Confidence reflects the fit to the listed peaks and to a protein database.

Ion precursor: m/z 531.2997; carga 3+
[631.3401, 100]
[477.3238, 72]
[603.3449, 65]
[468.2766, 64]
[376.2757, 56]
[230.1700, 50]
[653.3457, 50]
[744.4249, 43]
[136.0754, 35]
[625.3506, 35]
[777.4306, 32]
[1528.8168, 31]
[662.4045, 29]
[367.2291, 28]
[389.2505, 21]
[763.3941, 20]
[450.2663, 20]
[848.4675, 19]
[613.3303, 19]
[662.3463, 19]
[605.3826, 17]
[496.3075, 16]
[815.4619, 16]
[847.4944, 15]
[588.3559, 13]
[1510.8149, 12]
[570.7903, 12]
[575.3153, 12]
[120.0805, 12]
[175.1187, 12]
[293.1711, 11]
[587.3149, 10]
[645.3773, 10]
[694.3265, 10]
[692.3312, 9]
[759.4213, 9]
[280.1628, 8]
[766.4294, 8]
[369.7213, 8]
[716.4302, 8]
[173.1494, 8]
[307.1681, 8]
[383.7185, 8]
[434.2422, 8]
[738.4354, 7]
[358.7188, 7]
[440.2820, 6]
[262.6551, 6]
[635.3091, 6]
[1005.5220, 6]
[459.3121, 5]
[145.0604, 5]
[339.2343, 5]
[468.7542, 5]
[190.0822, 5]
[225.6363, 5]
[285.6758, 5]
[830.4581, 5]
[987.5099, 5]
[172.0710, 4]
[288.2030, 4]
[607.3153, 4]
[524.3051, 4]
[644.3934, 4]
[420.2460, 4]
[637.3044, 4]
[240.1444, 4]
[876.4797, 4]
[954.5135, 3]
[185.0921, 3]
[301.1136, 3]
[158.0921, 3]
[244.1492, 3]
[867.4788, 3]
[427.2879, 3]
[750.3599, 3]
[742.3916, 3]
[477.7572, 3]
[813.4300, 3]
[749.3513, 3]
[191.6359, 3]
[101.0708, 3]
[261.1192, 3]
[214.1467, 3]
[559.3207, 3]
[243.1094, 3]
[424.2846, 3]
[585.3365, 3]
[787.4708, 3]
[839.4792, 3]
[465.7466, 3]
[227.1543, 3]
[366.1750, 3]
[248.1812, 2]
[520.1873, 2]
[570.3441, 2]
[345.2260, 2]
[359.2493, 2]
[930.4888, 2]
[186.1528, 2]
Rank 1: (+229.16)-HTYLAN(+0.98)GQTK(+229.16) [99%]
Modifications: a TMT 6/10/11-plex tag on the N-terminus, deamidation on N6 and a TMT 6/10/11-plex tag on K10
Formula: C65[13C]8H116N16[15N]2O21
Calculated mass: 1590.8772 Da
Error: +0.1 ppm
Measured neutral mass: 1590.877 Da
Explained peaks: b3 = 631.3401, y2 = 477.3238, a3 = 603.3449, b2 = 468.2766, y1 = 376.2757, cleaved tag = 230.1700, b4 = 744.4249, imm Y = 136.0754, y5 = 777.4306, y4 = 662.4045, b1 = 367.2291, b2-H2O = 450.2663, y6 = 848.4675, y9++ = 613.3303, y3 = 605.3826, b5 = 815.4619, y3-NH3 = 588.3559, y4-NH3 = 645.3773, y5-H2O = 759.4213, a4 = 716.4302, b3-H2O++ = 307.1681, a2 = 440.2820, y2-H2O = 459.3121, a1 = 339.2343, b2-H2O++ = 225.6363, y6-H2O = 830.4581, b7 = 987.5099, y4-H2O = 644.3934, int. N(+0.98)GQ = 301.1136, imm Q = 101.0708, a5 = 787.4708, b6++ = 465.7466, y1-NH3 = 359.2493, b6 = 930.4888

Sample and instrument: The sample is from Canis lupus familiaris. Sample conditions: strain: MDCK-II. Peptides were generated by digestion with trypsin. Recorded on Orbitrap Fusion Lumos.